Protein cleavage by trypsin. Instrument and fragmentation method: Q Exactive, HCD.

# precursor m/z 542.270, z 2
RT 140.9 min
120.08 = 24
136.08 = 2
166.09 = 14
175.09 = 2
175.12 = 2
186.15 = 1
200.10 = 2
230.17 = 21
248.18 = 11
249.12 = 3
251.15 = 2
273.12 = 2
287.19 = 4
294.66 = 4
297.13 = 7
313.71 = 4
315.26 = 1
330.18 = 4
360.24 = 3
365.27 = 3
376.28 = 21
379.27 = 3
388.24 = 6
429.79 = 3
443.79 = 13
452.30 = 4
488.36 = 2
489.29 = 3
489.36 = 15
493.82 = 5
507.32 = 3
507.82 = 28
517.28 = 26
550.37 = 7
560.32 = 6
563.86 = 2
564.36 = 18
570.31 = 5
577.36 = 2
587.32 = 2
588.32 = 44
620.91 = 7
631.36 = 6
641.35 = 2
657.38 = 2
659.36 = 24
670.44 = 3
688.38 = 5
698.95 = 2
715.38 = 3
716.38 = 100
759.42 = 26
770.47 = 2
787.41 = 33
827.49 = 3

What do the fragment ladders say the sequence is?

The precursor appears at m/z 542.270 with charge 2+; its neutral mass is 1082.525 Da.

b ions read from the N-terminal end; the starting point is a proton (1.007):
b1 287.19: +286.18 = G with the terminal +229.16
b2 388.24: +101.05 = T
b3 517.28: +129.04 = E
b4 588.32: +71.04 = A
b5 659.36: +71.04 = A
b6 716.38: +57.02 = G
b7 787.41: +71.03 = A
MH+ minus water minus the last b ion: 278.11 = tentatively F + M, order unknown

Combined: (tmt)-GTEAAGA[278.11]. These steps give only the mass of each gap.

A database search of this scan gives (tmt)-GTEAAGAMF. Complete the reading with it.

MF accounts for the 278.11 gap (calc. 278.109).
Calculated mass 1082.527 Da; observed 1082.525 Da.

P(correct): 99%
Assignments: 166.09 (y1+), 297.13 (y2+), 287.19 (b1+), 388.24 (b2+), 517.28 (b3+), 588.32 (b4+), 659.36 (b5+), 716.38 (b6+), 787.41 (b7+), 570.31 (b4-H2O+), 641.35 (b5-H2O+), 360.24 (a2+), 489.29 (a3+), 560.32 (a4+), 631.36 (a5+), 688.38 (a6+), 759.42 (a7+), 200.10 (int. AAG), 120.08 (imm. F), 230.17 (cleaved tag)